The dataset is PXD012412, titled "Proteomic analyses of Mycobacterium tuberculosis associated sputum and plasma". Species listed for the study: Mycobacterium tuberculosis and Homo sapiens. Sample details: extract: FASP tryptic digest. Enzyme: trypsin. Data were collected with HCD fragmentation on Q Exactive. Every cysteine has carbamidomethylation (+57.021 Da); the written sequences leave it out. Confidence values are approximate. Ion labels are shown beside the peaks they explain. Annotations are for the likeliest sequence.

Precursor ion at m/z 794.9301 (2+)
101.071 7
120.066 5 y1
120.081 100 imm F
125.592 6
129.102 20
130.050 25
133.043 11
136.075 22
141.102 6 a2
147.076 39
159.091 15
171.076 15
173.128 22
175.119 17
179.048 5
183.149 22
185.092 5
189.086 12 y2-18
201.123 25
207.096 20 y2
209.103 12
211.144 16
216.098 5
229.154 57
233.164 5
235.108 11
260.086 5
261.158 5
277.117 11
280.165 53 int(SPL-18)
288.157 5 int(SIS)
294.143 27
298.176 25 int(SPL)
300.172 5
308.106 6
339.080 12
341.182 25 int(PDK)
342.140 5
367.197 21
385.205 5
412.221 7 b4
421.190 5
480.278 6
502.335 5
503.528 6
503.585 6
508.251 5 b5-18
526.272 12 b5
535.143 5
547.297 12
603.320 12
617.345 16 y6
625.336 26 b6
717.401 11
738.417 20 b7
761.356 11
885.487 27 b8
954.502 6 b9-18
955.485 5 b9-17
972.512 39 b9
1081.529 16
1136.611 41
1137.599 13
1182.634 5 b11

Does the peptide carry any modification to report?
No, none to report.

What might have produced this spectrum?
APDKNVIFSPLSIST 0.99

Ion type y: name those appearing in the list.
y1, y2 and y6.

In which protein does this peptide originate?
Alpha-1-antichymotrypsin (SERPINA3, P01011, Homo sapiens), residues 68 to 82.